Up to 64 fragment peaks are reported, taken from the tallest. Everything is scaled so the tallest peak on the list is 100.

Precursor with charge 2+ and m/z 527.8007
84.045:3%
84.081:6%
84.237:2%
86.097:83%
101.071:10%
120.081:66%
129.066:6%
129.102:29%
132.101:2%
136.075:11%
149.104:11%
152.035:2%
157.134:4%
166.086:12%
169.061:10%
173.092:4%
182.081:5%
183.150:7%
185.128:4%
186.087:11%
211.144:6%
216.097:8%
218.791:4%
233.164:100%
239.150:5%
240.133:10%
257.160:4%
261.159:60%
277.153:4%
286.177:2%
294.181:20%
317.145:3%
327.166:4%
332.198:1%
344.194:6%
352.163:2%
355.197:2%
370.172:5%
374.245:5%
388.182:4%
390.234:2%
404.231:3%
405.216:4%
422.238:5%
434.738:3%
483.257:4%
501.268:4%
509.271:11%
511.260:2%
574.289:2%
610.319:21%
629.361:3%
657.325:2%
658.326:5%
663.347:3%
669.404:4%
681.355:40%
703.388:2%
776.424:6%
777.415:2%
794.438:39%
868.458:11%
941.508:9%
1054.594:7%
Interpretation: LFIATSQKF (confidence 99%)
Theoretical neutral mass: 1053.5859 Da
Error: +0.9 ppm
Backbone bonds with an ion: 8 of 8
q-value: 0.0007
Protein: Condensin-2 complex subunit H2 (NCAPH2, Q6IBW4)
Neutral mass: 1053.587 Da
Ion assignments: immonium Q-NH3 (84.045), immonium K-NH3 (84.081), immonium L/I (86.097), immonium Q (101.071), immonium F (120.081), internal-IA-CO (157.134), y_1 (166.086), internal-AT (173.092), internal-IA (185.128), internal-SQ (216.097), a_2 (233.164), internal-QK (257.160), b_2 (261.159), y_2-NH3 (277.153), internal-IAT (286.177), y_2 (294.181), internal-TSQ (317.145), internal-FIA (332.198), internal-SQK (344.194), b_3 (374.245), internal-ATSQ (388.182), y_3-H2O (404.231), y_3-NH3 (405.216), y_3 (422.238), y_4 (509.271), y_5 (610.319), y_6-H2O (663.347), y_6 (681.355), y_7-H2O (776.424), y_7-NH3 (777.415), y_7 (794.438), y_8 (941.508), p (1054.594)

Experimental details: The sample derives from Homo sapiens. Experimental condition: extract: MHC class I immunoprecipitated peptides. Digestion protocol: none (no protease). Mass spectrometer: orbitrap.